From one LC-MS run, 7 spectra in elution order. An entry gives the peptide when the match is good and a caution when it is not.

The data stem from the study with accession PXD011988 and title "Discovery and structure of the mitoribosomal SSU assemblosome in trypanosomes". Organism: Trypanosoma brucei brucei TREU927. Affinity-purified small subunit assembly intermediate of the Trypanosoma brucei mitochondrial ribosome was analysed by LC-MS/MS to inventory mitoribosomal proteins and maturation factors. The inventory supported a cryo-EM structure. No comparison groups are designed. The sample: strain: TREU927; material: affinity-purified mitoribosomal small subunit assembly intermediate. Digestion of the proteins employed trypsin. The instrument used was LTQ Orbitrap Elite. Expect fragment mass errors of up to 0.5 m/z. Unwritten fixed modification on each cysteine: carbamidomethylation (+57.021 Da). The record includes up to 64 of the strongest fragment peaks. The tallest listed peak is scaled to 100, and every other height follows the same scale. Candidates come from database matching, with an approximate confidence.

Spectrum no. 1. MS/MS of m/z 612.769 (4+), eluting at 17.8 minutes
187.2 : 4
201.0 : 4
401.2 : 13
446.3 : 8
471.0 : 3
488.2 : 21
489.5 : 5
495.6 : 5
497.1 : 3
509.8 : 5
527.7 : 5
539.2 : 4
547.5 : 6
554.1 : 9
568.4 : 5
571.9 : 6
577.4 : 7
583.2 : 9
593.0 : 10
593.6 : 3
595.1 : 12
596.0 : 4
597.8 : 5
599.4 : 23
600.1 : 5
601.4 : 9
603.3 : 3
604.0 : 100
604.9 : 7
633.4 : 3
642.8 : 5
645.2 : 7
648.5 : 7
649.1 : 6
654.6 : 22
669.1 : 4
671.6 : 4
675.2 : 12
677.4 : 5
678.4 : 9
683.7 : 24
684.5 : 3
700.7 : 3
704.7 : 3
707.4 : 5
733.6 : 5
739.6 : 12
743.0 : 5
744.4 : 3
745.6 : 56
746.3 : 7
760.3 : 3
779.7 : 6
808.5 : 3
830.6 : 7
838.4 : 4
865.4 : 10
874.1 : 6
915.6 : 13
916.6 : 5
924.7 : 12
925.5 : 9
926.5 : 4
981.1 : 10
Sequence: TLNPHNASEPTQDDTSTLSPER with a calcium ion in place of two protons (+37.947 Da) (unlocalised)
Confidence: about even, 40%
Fragment annotation: 401.2 is y3+; 488.2 is y4+; 601.4 is y5+; 745.6 is y20+++; 677.4 is b6+; 830.6 is b15++; 924.7 is b17++; 981.1 is b18++; 915.6 is b17-H2O++; 187.2 is a2+; 675.2 is y12++ or y18+++

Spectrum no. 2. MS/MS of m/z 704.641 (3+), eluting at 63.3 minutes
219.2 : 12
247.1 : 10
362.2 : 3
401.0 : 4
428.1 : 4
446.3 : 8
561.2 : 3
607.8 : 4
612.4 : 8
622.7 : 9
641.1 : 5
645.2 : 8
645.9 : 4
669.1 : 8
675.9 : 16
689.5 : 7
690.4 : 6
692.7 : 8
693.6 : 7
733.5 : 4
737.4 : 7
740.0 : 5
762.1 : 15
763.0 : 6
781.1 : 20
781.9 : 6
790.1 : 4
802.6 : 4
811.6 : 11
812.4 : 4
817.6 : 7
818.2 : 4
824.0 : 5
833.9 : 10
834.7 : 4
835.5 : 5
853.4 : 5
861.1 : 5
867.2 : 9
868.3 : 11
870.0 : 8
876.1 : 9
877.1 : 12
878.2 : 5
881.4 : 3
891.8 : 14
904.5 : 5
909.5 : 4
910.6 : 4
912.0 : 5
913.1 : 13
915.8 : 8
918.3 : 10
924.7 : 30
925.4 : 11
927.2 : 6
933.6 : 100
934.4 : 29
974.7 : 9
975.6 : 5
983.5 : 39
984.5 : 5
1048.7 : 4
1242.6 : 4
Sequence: FVDEVGDMYETNIDSVLK with a calcium ion in place of two protons (+37.947 Da) (unlocalised)
Confidence: about even, 40%
Fragment annotation: 446.3 is y4+; 561.2 is y5+; 675.9 is y11++; 733.5 is y12++; 762.1 is y13++; 811.6 is y14++; 876.1 is y15++; 933.6 is y16++; 247.1 is b2+; 362.2 is b3+; 612.4 is b10++; 833.9 is b14++; 877.1 is b15++; 868.3 is b15-H2O++; 219.2 is a2+

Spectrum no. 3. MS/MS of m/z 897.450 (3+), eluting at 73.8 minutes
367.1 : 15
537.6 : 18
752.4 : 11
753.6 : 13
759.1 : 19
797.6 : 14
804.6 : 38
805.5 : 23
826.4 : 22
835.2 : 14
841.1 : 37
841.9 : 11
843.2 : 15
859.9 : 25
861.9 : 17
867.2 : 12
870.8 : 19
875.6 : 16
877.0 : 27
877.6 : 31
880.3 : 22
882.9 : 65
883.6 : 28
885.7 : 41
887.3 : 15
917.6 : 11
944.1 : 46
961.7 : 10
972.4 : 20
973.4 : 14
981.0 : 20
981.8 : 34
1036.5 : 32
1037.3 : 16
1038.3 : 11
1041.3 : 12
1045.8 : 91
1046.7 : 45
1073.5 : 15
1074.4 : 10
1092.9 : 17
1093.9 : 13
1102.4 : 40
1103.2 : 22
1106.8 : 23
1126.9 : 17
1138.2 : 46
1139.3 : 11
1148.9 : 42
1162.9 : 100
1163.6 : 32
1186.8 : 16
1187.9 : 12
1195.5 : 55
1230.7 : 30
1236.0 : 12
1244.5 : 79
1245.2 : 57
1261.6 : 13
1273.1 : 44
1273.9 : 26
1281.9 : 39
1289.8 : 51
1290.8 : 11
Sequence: LGMDAIEQCTLFSELRPGGLLYGK with a sodium ion in place of a proton (+21.982 Da) (unlocalised)
Confidence: highly likely, 90%
Protein match: Trans-sialidase (Tb09.211.4510, Q38D60)
Species: Trypanosoma brucei
Fragment annotation: 367.1 is y3+; 804.6 is y8+; 1073.5 is y10+; 537.6 is y10++; 826.4 is y15++; 1045.8 is y18++; 1102.4 is y19++; 1195.5 is y21++; 841.1 is y22+++; 859.9 is y23+++; 752.4 is b7+; 880.3 is b8+; 944.1 is b16++; 1162.9 is b21++; 1244.5 is b22++; 1273.1 is b23++; 805.5 is y8+ M+1; 1074.4 is y10+ M+1

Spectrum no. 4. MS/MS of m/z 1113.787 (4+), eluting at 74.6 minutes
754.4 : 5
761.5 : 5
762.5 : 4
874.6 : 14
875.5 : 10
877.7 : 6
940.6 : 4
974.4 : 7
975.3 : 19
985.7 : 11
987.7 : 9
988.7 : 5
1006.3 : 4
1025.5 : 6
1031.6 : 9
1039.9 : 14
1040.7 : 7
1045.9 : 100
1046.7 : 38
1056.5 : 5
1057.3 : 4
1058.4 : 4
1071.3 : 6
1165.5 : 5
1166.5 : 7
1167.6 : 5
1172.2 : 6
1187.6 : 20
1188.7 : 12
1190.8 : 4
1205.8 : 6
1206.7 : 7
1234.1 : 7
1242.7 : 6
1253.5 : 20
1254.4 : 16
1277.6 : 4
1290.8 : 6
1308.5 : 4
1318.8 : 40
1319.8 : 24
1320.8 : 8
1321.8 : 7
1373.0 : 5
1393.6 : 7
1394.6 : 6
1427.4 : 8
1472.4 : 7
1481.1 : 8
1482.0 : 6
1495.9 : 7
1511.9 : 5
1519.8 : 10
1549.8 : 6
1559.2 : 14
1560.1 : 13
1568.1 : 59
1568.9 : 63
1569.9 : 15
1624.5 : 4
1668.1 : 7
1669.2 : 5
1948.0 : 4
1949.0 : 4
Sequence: RMSLESGILMSIPPVNDELEVGDPLKDTPIQDADEATYDR and a sodium ion in place of a proton (+21.982 Da), position not fixed by the fragments
Confidence: about even, 40%
Fragment annotation: 754.4 is y6+; 940.6 is y8+; 1393.6 is y12+; 1948.0 is y17+; 1568.1 is y28++; 1045.9 is y28+++; 1624.5 is y29++; 1668.1 is y30++; 761.5 is b7+; 874.6 is b8+; 987.7 is b9+; 1205.8 is b11+; 1318.8 is b12+; 985.7 is b18++; 1253.5 is b23++; 1165.5 is y10-H2O+; 1166.5 is y10-NH3+; 1495.9 is b14-NH3+; 1039.9 is y28-H2O+++ or y28-NH3+++; 1559.2 is y28-H2O++ or y28-NH3++; 875.5 is b8+ M+1; 988.7 is b9+ M+1; 1167.6 is y10-NH3+ M+1; 1319.8 is b12+ M+1; 1394.6 is y12+ M+1; 1949.0 is y17+ M+1

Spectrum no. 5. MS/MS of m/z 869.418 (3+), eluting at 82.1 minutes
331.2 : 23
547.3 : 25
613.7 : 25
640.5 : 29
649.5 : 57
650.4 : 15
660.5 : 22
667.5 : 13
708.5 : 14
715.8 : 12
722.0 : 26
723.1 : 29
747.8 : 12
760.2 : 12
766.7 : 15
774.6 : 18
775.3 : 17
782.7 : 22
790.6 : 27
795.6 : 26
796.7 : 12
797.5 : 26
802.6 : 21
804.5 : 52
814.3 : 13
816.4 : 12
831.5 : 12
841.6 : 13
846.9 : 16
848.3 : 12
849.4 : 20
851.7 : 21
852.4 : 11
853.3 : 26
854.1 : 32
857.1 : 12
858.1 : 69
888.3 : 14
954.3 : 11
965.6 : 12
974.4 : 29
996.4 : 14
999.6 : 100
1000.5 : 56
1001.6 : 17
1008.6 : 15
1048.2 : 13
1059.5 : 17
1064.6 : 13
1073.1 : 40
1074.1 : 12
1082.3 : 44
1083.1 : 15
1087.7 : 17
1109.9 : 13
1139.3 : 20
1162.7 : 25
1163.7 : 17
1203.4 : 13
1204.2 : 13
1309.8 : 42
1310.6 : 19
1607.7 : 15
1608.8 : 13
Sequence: SNEIQQMLLSDFYPQNLVVSSR with a potassium ion in place of a proton (+37.956 Da) (unlocalised)
Confidence: highly likely, 90%
Protein match: Kinetoplast ribosomal PPR-repeat containing protein 3 (TB927.1.1160, Q4GZA2)
Species: Trypanosoma brucei
Fragment annotation: 547.3 is y5+; 660.5 is y6+; 774.6 is y7+; 999.6 is y9+; 1162.7 is y10+; 1309.8 is y11+; 775.3 is y13++; 954.3 is y16++; 1082.3 is y18++; 1203.4 is y20++; 331.2 is b3+; 831.5 is b7+; 649.5 is b11++; 1607.7 is b13+; 804.5 is b13++; 1073.1 is y18-H2O++; 640.5 is b11-H2O++; 795.6 is b13-H2O++; 723.1 is b12++ or y12-H2O++; 1000.5 is y9+ M+1; 1163.7 is y10+ M+1; 1310.6 is y11+ M+1; 1608.8 is b13+ M+1

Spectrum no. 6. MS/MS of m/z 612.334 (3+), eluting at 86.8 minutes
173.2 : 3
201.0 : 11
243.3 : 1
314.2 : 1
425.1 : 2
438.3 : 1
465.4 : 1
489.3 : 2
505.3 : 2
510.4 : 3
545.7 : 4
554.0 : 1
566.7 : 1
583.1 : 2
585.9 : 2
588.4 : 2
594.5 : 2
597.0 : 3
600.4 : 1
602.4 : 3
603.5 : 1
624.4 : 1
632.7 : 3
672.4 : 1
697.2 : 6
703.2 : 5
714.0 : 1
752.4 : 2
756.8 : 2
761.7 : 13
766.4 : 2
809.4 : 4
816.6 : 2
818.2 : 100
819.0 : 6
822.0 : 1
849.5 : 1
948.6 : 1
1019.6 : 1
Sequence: TVLEEALAVALDVNTVR + a sodium ion in place of a proton (+21.982 Da) (site open)
Confidence: highly likely, 90%
Protein match: tRNA pseudouridine synthase A-like protein (Tb10.61.0690, Q387U9)
Species: Trypanosoma brucei
Fragment annotation: 489.3 is y4+; 588.4 is y5+; 697.2 is y13++; 761.7 is y14++; 818.2 is y15++; 201.0 is b2+; 510.4 is b10++; 173.2 is a2+

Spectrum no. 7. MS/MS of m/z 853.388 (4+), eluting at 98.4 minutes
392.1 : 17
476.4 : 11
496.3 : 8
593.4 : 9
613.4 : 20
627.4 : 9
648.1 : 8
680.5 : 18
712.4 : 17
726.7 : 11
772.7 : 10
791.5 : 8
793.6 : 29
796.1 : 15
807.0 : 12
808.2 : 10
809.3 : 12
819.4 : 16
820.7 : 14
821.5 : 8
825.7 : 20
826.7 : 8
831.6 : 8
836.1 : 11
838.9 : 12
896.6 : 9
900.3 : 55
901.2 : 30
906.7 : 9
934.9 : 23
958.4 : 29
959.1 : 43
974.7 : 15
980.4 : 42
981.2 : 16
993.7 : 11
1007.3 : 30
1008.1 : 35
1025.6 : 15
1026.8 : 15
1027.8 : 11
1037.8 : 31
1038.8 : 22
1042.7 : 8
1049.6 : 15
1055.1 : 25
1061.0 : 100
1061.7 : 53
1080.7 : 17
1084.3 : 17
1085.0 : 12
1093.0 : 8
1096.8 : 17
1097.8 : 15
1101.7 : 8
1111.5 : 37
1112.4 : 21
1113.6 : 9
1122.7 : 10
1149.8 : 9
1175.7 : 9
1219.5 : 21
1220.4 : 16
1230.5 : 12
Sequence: CACFATLQSEFDCPDFETLASLLVHTVEK with a sodium ion in place of a proton (+21.982 Da); the site is not settled
Confidence: highly likely, 90%
Protein match: RNA-editing substrate-binding complex 6 protein domain-containing protein (Tb11.02.5390, Q384R6)
Species: Trypanosoma brucei
Fragment annotation: 476.4 is y4+; 613.4 is y5+; 712.4 is y6+; 825.7 is y7+; 1025.6 is y9+; 1096.8 is y10+; 900.3 is y16++; 980.4 is y17++; 1037.8 is y18++; 1111.5 is y19++; 791.5 is y20+++; 1230.5 is y21++; 820.7 is y21+++; 958.4 is y25+++; 1061.0 is y27+++; 392.1 is b3+; 1101.7 is b18++; 826.7 is y7+ M+1; 1097.8 is y10+ M+1